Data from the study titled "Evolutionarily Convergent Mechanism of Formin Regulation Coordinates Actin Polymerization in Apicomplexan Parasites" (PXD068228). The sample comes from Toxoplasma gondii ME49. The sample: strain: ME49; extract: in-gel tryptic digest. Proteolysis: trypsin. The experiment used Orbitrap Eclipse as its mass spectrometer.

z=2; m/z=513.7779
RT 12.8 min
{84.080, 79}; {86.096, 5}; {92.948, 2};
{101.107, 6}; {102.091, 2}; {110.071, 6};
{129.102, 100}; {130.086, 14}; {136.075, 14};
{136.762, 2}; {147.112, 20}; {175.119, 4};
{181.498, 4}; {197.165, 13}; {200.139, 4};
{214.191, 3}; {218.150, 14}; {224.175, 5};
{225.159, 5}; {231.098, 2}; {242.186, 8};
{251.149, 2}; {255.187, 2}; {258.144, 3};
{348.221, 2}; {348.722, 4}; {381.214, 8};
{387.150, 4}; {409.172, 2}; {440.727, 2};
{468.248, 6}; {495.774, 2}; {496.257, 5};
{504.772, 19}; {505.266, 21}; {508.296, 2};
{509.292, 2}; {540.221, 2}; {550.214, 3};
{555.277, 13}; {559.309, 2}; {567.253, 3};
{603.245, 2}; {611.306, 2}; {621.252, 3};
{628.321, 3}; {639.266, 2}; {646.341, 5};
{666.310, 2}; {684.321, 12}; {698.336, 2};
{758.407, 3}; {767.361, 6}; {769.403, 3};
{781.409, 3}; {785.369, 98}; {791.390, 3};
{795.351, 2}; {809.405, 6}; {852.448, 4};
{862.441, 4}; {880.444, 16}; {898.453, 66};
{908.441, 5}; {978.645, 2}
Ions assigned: 147.112 y1+; 218.150 y2+; 381.214 y3+; 468.248 y4+; 555.277 y5+; 684.321 y6+; 785.369 y7+; 898.453 y8+; 242.186 b2+; 559.309 b5+; 646.341 b6+; 809.405 b7+; 880.444 b8+; 440.727 b8++; 129.102 y1-H2O+; 130.086 y1-NH3+; 200.139 y2-H2O+; 666.310 y6-H2O+; 767.361 y7-H2O+; 224.175 b2-H2O+; 225.159 b2-NH3+; 791.390 b7-H2O+; 101.107 a1+; 214.191 a2+; 781.409 a7+; 852.448 a8+; 504.772 parent-H2O++; 505.266 parent-NH3++; 231.098 internal TE; 409.172 internal SSYA; 84.080 Imm-K-NH3; 86.096 Imm-L/I; 136.075 Imm-Y
Candidate: KLTESSYAK (99%)
Mods: none | Theoretical neutral mass: 1025.5393 Da | Bonds covered: 8 of 8 | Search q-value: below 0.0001 | Precursor neutral mass: 1025.541 Da